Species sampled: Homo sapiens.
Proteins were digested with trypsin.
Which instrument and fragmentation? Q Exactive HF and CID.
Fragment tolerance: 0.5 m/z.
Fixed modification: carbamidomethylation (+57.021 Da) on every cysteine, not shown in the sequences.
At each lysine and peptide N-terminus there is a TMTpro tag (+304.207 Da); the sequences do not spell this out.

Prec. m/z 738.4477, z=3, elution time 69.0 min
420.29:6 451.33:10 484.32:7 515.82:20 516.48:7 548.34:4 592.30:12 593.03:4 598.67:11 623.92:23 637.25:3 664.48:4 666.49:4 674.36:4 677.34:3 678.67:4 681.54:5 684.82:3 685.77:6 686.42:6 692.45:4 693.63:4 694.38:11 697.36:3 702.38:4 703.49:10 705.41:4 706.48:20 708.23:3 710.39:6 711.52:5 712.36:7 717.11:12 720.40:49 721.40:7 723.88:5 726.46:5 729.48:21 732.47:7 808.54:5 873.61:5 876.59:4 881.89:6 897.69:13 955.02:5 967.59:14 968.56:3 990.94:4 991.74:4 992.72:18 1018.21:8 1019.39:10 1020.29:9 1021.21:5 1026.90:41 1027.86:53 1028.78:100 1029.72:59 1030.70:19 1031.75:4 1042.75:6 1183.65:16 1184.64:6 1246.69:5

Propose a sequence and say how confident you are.
1. DKDTDKFK (confidence 0.99)

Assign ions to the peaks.
451.33: y1 +K, 1030.70: y3 +KF, 515.82: y3++, 1246.69: y5 +TD, 623.92: y5++, 681.54: y6++ +D, 897.69: y7++ +K, 598.67: y7+++, 420.29: b1 +D, 967.59: b3 +KD, 484.32: b3++, 1183.65: b5 +TD, 592.30: b5++, 808.54: b6++ +K, 968.56: b3 isotope, 1031.75: y3 isotope, 1184.64: b5 isotope